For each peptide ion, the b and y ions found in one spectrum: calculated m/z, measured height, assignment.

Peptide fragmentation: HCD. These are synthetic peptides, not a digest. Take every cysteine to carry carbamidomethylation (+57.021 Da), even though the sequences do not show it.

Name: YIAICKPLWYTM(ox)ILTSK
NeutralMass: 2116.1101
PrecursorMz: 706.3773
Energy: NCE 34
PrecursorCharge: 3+
ions:
  147.113: 55  # y1
  234.145: 31  # y2
  277.155: 84  # b2
  335.193: 53  # y3
  348.192: 56  # b3
  448.277: 32  # y4
  708.396: 27  # y6
  748.913: 29  # y12++
  749.401: 15  # b6
  809.444: 40  # y7
  920.989: 14  # y15++
  972.507: 46  # y8
  1158.586: 31  # y9
  1368.723: 100  # y11

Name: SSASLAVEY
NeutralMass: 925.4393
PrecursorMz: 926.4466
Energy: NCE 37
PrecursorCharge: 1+
ions:
  175.071: 91  # b2
  182.081: 32  # y1
  246.108: 100  # b3
  311.124: 10  # y2
  333.140: 81  # b4
  446.225: 34  # b5
  517.262: 27  # b6

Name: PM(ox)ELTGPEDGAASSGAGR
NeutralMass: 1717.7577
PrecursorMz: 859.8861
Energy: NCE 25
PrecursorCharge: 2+
ions:
  175.119: 6  # y1
  232.140: 7  # y2
  245.095: 36  # b2
  303.178: 7  # y3
  374.138: 34  # b3
  447.231: 8  # y5
  487.222: 59  # b4
  534.263: 11  # y6
  588.270: 32  # b5
  605.300: 9  # y7
  645.291: 18  # b6
  733.359: 49  # y9
  848.386: 14  # y10
  986.414: 24  # b9
  1074.481: 56  # y12
  1131.503: 100  # y13
  1232.550: 81  # y14
  1345.634: 22  # y15
  1474.677: 34  # y16

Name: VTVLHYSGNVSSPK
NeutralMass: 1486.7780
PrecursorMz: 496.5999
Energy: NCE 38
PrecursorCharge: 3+
ions:
  147.113: 41  # y1
  201.123: 52  # b2
  244.166: 100  # y2
  259.153: 2  # y5++
  331.198: 27  # y3
  418.230: 30  # y4
  517.298: 10  # y5
  538.262: 52  # y10++
  550.335: 2  # b5
  594.804: 5  # y11++
  631.341: 6  # y6
  688.362: 16  # y7
  694.862: 6  # y13++
  713.398: 2  # b6
  775.394: 57  # y8
  938.458: 76  # y9
  971.495: 3  # b9
  1075.517: 19  # y10
  1188.601: 3  # y11

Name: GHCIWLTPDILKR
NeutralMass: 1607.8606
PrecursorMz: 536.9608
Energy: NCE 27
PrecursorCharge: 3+
ions:
  175.119: 7  # y1
  178.063: 2  # b3++
  195.088: 18  # b2
  327.644: 7  # b5++
  355.118: 7  # b3
  371.235: 97  # y6++
  384.187: 8  # b6++
  416.298: 6  # y3
  421.758: 20  # y7++
  434.710: 20  # b7++
  468.202: 11  # b4
  529.382: 10  # y4
  571.340: 6  # y9++
  627.882: 3  # y10++
  644.409: 8  # y5
  654.282: 20  # b5
  707.897: 16  # y11++
  741.462: 100  # y6
  767.366: 29  # b6
  842.509: 19  # y7
  868.413: 20  # b7
  955.594: 6  # y8

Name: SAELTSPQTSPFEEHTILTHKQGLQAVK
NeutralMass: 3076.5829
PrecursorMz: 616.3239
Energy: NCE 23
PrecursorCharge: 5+
ions:
  147.113: 3  # y1
  159.076: 27  # b2
  246.181: 1  # y2
  288.119: 21  # b3
  317.218: 1  # y3
  401.203: 8  # b4
  436.272: 3  # y8++
  502.251: 8  # b5
  504.801: 1  # y9++
  525.311: 1  # y14+++
  555.325: 1  # y10++
  568.325: 3  # y15+++
  589.283: 8  # b6
  611.867: 2  # y11++
  615.382: 2  # y6
  660.362: 5  # y17+++
  668.409: 1  # y12++
  686.336: 2  # b7
  692.713: 100  # y18+++
  718.933: 6  # y13++
  721.723: 34  # y19+++
  743.441: 2  # y7
  755.406: 36  # y20+++
  787.462: 3  # y14++
  798.092: 3  # y21+++
  814.394: 4  # b8
  830.443: 17  # y22+++
  851.984: 4  # y15++
  859.454: 3  # y23+++
  871.536: 2  # y8
  893.136: 1  # y24+++
  915.442: 1  # b9
  916.505: 4  # y16++
  990.039: 2  # y17++
  1038.565: 7  # y18++
  1082.081: 3  # y19++
  1109.643: 1  # y10
  1132.605: 2  # y20++

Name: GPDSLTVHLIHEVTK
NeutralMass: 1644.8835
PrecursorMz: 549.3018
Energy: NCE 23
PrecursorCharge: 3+
ions:
  147.113: 6  # y1
  155.081: 21  # b2
  248.160: 4  # y2
  270.108: 20  # b3
  357.140: 8  # b4
  404.203: 5  # b8++
  420.253: 3  # y7++
  460.745: 2  # b9++
  470.225: 4  # b5
  476.271: 4  # y4
  488.782: 10  # y8++
  517.287: 7  # b10++
  538.317: 13  # y9++
  585.817: 2  # b11++
  588.840: 36  # y10++
  613.330: 7  # y5
  645.382: 24  # y11++
  650.338: 3  # b12++
  688.898: 45  # y12++
  699.872: 3  # b13++
  726.414: 5  # y6
  746.412: 100  # y13++
  750.396: 4  # b14++
  807.400: 3  # b8
  839.499: 3  # y7
  976.557: 2  # y8

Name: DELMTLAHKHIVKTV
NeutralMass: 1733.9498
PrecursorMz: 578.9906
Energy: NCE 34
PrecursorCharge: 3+
ions:
  110.071: 8  # imm(H)
  118.086: 5  # y1
  219.134: 14  # y2
  245.077: 100  # b2
  347.229: 20  # y3
  348.724: 2  # y6++
  358.161: 19  # b3
  412.771: 1  # y7++
  446.297: 5  # y4
  481.301: 4  # y8++
  489.201: 1  # b4
  516.819: 7  # y9++
  559.381: 1  # y5
  573.361: 5  # y10++
  590.249: 2  # b5
  623.885: 14  # y11++
  645.337: 1  # b11++
  689.405: 13  # y12++
  694.871: 1  # b12++
  696.440: 4  # y6
  745.947: 7  # y13++
  810.469: 1  # y14++
  824.535: 2  # y7
  961.594: 2  # y8
  1032.631: 3  # y9
  1246.763: 1  # y11

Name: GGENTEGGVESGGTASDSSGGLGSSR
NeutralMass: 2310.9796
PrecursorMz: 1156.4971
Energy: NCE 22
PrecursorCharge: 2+
ions:
  175.119: 18  # y1
  262.151: 11  # y2
  349.183: 18  # y3
  406.204: 53  # y4
  459.183: 10  # b5
  519.289: 7  # y5
  576.310: 11  # y6
  588.226: 32  # b6
  633.331: 43  # y7
  702.269: 7  # b8
  720.363: 25  # y8
  801.337: 48  # b9
  807.396: 53  # y9
  922.422: 46  # y10
  927.409: 8  # y21++
  930.380: 52  # b10
  977.933: 23  # y22++
  1009.454: 72  # y11
  1017.412: 24  # b11
  1034.954: 31  # y23++
  1074.433: 9  # b12
  1080.492: 39  # y12
  1099.476: 7  # y24++
  1131.455: 19  # b13
  1181.539: 19  # y13
  1232.503: 22  # b14
  1238.561: 26  # y14
  1295.582: 58  # y15
  1303.540: 26  # b15
  1382.614: 100  # y16
  1390.572: 11  # b16
  1505.599: 39  # b17
  1511.657: 89  # y17
  1592.631: 8  # b18
  1610.725: 11  # y18
  1667.747: 32  # y19
  1724.768: 64  # y20
  1853.811: 11  # y21
  1906.790: 21  # b22